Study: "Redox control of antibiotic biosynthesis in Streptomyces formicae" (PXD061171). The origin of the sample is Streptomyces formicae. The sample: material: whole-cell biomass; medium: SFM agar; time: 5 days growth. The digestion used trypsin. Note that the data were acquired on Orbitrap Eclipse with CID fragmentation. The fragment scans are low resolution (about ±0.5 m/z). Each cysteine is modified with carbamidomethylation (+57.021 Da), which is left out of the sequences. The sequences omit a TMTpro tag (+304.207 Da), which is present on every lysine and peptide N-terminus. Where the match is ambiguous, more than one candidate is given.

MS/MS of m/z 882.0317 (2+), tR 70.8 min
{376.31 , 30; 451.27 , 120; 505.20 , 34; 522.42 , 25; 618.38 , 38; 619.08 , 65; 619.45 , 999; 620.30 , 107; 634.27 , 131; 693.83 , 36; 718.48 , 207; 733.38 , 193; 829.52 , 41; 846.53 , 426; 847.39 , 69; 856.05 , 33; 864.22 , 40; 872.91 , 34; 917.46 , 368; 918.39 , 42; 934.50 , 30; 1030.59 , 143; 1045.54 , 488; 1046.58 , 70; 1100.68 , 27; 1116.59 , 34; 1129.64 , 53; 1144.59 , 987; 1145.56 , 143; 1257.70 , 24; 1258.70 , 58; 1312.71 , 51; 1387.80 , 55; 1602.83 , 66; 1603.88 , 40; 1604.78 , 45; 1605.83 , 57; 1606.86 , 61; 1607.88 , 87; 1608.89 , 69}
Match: AEEVLAQVPAK (very strong, 99%)
PTMs: only the fixed ones; Molecular formula: C67[13C]14H137N15[15N]4O23; Calculated monoisotopic mass: 1762.0486 Da; Error: +0.2 ppm; Explained intensity: 86%; From protein: Enoyl-CoA hydratase (KY5_6275, A0A291QIL3); Location: 19-29; Organism: Streptomyces formicae; Residues whose order the peaks leave open: L5-A6
Peaks accounted for:
{376.31 , 30 b1; 451.27 , 120 y1; 505.20 , 34 b2; 522.42 , 25 y2; 618.38 , 38 unknown; 619.08 , 65 unknown; 619.45 , 999 y3; 620.30 , 107 y3 M+1; 634.27 , 131 b3; 693.83 , 36 unknown; 718.48 , 207 y4; 733.38 , 193 b4; 829.52 , 41 y5-NH3; 846.53 , 426 y5; 847.39 , 69 y5 M+1; 856.05 , 33 unknown; 864.22 , 40 unknown; 872.91 , 34 prec-H2O 2+; 917.46 , 368 y6 or b6; 918.39 , 42 unknown; 934.50 , 30 unknown; 1030.59 , 143 y7; 1045.54 , 488 b7; 1046.58 , 70 b7 M+1; 1100.68 , 27 unknown; 1116.59 , 34 a8; 1129.64 , 53 y8; 1144.59 , 987 b8; 1145.56 , 143 b8 M+1; 1257.70 , 24 unknown; 1258.70 , 58 y9; 1312.71 , 51 b10; 1387.80 , 55 y10; 1602.83 , 66 unknown; 1603.88 , 40 unknown; 1604.78 , 45 unknown; 1605.83 , 57 unknown; 1606.86 , 61 unknown; 1607.88 , 87 unknown; 1608.89 , 69 unknown}